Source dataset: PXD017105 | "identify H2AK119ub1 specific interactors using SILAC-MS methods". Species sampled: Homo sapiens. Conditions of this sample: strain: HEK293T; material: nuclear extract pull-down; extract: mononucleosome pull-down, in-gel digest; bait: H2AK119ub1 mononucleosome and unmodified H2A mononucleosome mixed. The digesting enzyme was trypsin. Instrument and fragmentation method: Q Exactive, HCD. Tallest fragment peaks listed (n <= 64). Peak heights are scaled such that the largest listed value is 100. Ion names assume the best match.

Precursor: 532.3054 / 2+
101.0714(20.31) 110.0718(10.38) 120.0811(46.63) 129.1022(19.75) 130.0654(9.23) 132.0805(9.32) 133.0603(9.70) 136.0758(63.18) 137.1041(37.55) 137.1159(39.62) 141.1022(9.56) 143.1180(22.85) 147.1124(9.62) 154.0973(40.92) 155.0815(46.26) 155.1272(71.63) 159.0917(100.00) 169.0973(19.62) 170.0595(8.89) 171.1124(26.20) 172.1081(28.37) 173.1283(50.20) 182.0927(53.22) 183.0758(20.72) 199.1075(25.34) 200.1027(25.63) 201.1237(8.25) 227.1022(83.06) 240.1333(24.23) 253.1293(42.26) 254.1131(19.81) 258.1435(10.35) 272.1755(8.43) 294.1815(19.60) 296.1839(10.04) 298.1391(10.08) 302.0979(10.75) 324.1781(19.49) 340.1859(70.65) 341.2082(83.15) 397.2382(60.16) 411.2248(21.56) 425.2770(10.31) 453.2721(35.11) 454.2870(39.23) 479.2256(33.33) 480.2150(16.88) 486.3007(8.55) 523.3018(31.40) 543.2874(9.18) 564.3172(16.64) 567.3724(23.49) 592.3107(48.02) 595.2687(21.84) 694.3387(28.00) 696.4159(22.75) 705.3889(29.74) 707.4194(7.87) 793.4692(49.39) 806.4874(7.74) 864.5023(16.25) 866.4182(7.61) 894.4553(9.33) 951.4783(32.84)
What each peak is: 101.0714 a1, 137.1159 y1-H2O, 141.1022 int. AP-CO, 155.1272 y1, 159.0917 W immonium, 169.0973 int. AP, 172.1081 a2, 182.0927 b2-H2O, 183.0758 b2-NH3, 199.1075 int. PE-CO, 200.1027 b2, 227.1022 int. PE, 240.1333 int. AAP, 253.1293 b3-H2O, 254.1131 b3-NH3, 298.1391 int. APE, 324.1781 y2-NH3, 340.1859 int. PEI, 341.2082 y2, 397.2382 y6^2, 411.2248 int. APEI, 453.2721 int. PEII, 454.2870 y3, 479.2256 b5-H2O, 480.2150 b5-NH3, 523.3018 prec-H2O^2, 567.3724 y4, 592.3107 b6-H2O, 696.4159 y5, 705.3889 b7-H2O, 793.4692 y6, 864.5023 y7
Peptide: QAAPEIIWK[+8.0142] - almost certain, 99%
Molecular formula: C44[13C]6H78N10[15N]2O13
Calculated monoisotopic mass: 1062.5953 Da
Intensity explained: 65%
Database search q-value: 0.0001
Protein match: TATA box-binding protein-associated factor RNA polymerase I subunit A (TAF1A, Q15573)
Location: 93-101
Protein's organism: Homo sapiens
Observed mass: 1062.596 Da